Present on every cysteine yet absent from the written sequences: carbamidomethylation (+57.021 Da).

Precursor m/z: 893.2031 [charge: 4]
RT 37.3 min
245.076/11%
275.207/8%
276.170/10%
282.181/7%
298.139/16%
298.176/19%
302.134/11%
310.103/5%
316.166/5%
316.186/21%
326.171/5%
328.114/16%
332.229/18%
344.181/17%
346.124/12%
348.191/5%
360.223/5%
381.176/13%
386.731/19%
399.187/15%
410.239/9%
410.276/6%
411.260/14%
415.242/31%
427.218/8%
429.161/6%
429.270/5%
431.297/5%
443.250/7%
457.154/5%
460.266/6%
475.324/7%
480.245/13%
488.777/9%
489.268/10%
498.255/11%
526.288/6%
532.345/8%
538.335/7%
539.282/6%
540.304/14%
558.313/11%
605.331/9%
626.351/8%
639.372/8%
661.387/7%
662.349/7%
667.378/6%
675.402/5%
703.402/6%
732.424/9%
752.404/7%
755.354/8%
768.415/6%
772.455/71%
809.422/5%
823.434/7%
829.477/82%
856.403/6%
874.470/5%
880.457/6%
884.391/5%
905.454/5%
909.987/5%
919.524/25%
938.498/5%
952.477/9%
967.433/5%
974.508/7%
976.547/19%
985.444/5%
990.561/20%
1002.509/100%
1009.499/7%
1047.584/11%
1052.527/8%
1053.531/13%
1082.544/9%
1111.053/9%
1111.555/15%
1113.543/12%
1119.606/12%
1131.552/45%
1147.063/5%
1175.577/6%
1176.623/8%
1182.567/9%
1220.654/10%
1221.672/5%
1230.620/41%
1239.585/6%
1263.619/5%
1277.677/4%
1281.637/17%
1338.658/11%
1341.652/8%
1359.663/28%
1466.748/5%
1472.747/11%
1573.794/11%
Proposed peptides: none found

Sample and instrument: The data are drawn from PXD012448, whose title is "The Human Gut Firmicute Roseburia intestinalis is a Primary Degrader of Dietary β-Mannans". Origin (species): Roseburia intestinalis L1-82. Recorded for this sample: strain: L1-82; genome: PRJNA30005; medium: YCFA with 0.5% glucose; time: mid-exponential phase. Proteins were digested with trypsin. How were the spectra acquired? On Q Exactive, using HCD.